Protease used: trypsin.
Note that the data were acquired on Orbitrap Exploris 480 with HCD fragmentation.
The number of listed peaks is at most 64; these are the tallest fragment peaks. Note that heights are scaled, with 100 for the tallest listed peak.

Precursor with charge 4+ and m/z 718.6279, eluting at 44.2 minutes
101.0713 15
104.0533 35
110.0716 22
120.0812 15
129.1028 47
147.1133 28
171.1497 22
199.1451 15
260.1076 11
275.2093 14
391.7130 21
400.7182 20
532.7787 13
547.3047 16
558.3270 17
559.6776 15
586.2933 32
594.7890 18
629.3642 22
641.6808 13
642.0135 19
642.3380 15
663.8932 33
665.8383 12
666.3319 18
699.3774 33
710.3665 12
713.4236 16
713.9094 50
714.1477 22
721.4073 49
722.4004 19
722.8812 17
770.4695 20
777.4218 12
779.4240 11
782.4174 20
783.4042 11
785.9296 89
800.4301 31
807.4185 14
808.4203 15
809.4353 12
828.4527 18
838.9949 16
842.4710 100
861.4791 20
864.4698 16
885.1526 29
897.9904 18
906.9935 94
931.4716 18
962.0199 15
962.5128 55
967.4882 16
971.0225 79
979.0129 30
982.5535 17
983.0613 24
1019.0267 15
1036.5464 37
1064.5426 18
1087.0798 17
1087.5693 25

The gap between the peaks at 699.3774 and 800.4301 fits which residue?
That is a gap of 101.0527, so it matches threonine (T) (residue mass 101.0477).

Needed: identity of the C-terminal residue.
K, that is, lysine.

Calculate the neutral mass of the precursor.
2870.482 Da, obtained as 4 × (m/z − 1.00728).

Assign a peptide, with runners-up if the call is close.
NNKTQITMQELEDSIERVIAGPEKK
Reliability: near certain
Runners-up: n/a

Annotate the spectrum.
101.0713 [imm. Q], 104.0533 [imm. M], 129.1028 [y_1-H2O+], 147.1133 [y_1+], 260.1076 [internal MQ], 275.2093 [y_2+], 391.7130 [b_7-H2O++], 400.7182 [b_7++], 558.3270 [y_5+], 586.2933 [b_5+], 594.7890 [b_10++], 629.3642 [y_6+], 663.8932 [y_12++], 699.3774 [b_6+], 721.4073 [y_13++], 777.4218 [y_14-NH3++], 782.4174 [b_7-H2O+], 783.4042 [b_7-NH3+], 785.9296 [y_14++], 800.4301 [b_7+], 842.4710 [y_15++], 897.9904 [y_16-H2O++], 906.9935 [y_16++], 931.4716 [b_8+], 962.0199 [y_17-H2O++], 962.5128 [y_17-NH3++], 971.0225 [y_17++], 1036.5464 [y_18++]